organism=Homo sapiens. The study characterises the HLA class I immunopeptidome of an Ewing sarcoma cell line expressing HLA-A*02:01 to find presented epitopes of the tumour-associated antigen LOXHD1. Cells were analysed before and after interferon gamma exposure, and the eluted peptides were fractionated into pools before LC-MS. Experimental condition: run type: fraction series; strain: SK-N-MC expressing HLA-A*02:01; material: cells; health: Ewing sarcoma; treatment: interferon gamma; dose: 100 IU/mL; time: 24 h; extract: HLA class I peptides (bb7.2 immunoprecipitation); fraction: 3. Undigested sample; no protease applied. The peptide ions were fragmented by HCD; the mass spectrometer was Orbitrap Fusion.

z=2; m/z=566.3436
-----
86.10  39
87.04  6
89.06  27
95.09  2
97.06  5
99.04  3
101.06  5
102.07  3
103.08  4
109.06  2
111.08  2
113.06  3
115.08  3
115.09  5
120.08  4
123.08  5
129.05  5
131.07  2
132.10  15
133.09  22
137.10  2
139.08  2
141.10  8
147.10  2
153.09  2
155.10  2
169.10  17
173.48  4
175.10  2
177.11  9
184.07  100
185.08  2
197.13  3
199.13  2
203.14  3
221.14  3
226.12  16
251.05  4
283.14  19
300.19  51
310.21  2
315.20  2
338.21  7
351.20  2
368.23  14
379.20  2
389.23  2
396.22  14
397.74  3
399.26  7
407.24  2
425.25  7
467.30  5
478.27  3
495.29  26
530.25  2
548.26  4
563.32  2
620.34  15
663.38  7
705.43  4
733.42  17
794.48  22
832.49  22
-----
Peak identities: 300.19 -> y3; 86.10 -> Imm-L/I; 495.29 -> int(PQGIV); 794.48 -> y8; 832.49 -> b8; 283.14 -> int(PQG); 733.42 -> b7; 620.34 -> b6; 132.10 -> y1; 396.22 -> int(LPQG); 399.26 -> y4; 338.21 -> b3; 705.43 -> a7; 203.14 -> y2; 197.13 -> a2; 563.32 -> b5; 310.21 -> a3
Best match: [-17.0265]-QLLPQGIVPAL - very high
Formula: C54H90N12O14; Explained intensity: 44%; Bonds covered: 7 of 10; Protein match: Transmembrane and coiled-coil domain-containing protein 6 (TMCO6, Q96DC7); Location: 186-196; Species: Homo sapiens; Neutral mass: 1130.673 Da